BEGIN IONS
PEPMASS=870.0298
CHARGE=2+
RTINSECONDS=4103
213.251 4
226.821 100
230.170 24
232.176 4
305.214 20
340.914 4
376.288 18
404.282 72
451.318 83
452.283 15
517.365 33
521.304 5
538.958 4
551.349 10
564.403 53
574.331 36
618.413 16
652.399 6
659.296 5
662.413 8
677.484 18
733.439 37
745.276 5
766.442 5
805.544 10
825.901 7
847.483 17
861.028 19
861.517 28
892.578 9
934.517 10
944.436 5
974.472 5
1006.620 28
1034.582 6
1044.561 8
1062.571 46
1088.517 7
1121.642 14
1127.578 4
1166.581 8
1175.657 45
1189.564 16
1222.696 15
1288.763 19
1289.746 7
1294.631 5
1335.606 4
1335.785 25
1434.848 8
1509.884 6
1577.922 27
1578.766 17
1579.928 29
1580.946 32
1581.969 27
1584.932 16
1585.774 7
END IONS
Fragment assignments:
  451.318 y1 +K(+304.21)
  564.403 y2 +L
  677.484 y3 +I
  805.544 y4 +Q
  892.578 y5 +S
  1006.620 y6 +N
  1121.642 y7 +D
  1222.696 y8 +T
  1335.785 y9 +L
  404.282 b1 +(+304.21)-V
  517.365 b2 +L
  618.413 b3 +T
  733.439 b4 +D
  847.483 b5 +N
  934.517 b6 +S
  1062.571 b7 +Q
  1175.657 b8 +I
  1044.561 b7-18
  376.288 a1
  1034.582 a7
  861.028 prec-18(2+)
  861.517 prec-17(2+)
  305.214 cleaved tag
Shortlist: {"(+304.21)-VLTDNSQILK(+304.21)": "very strong, 99%"}
PTMs: a TMTpro tag on the N-terminus and a TMTpro tag on K10
Molecular formula: C65[13C]14H137N15[15N]4O23
Precursor mass error: -2.0 ppm
Backbone bonds with an ion: 9 of 9
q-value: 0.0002
Observed mass: 1738.045 Da
Further peaks fit a co-eluting peptide: (+304.21)-FVTGGPMGDAGLTGR (2+), giving b2 551.349, y6 574.331, b3 652.399, b5 766.442, y10 974.472, y12 1088.517, b9 1166.581, y13 1189.564, b11 1294.631

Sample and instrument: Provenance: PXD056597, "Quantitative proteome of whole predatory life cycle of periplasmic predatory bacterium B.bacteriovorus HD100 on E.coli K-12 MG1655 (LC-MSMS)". This one is from Bdellovibrio bacteriovorus HD100. Protease: trypsin. The spectra were recorded on Orbitrap Fusion Lumos.